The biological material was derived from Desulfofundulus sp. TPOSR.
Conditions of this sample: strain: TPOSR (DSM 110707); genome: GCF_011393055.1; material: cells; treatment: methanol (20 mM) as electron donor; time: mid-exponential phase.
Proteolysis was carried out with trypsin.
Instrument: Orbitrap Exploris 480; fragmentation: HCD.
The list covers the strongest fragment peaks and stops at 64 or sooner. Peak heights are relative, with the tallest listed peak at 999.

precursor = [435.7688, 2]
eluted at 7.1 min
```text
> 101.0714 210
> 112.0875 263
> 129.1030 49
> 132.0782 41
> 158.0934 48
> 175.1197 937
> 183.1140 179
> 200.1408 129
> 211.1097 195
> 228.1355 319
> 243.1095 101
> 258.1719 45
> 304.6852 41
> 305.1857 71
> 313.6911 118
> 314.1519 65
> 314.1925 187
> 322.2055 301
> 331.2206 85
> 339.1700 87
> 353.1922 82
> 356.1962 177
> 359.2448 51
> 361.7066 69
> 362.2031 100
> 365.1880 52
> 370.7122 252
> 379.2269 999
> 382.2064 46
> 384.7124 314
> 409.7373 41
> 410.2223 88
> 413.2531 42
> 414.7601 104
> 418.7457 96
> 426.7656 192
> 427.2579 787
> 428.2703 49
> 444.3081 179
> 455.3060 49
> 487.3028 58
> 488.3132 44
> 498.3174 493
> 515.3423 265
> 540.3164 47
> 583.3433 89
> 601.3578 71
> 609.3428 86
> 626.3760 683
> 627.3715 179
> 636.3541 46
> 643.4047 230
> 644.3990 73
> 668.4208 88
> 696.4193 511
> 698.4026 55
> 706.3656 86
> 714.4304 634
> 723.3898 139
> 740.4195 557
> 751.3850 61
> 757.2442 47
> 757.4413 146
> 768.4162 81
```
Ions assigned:
175.12,y1 +R
331.22,y2 +R
444.31,y3 +I
515.34,y4 +A
258.17,y4++
643.40,y5 +Q
322.21,y5++
757.44,y6 +N
379.23,y6++
228.14,b2 +LN
356.20,b3 +Q
540.32,b5 +AI
696.42,b6 +R
158.09,y1-NH3
314.19,y2-NH3
498.32,y4-NH3
626.38,y5-NH3
313.69,y5-NH3++
740.42,y6-NH3
370.71,y6-NH3++
211.11,b2-NH3
339.17,b3-NH3
200.14,a2
668.42,a6
426.77,prec-H2O++
427.26,prec-NH3++
243.11,int NQ
101.07,Imm-Q
112.09,Imm-R-NH3
Candidates:
  LNQAIRR 0.99
PTMs: none
Matched intensity: 72%
Measured neutral mass: 869.523 Da
Peptide ends: one end was not made by the enzyme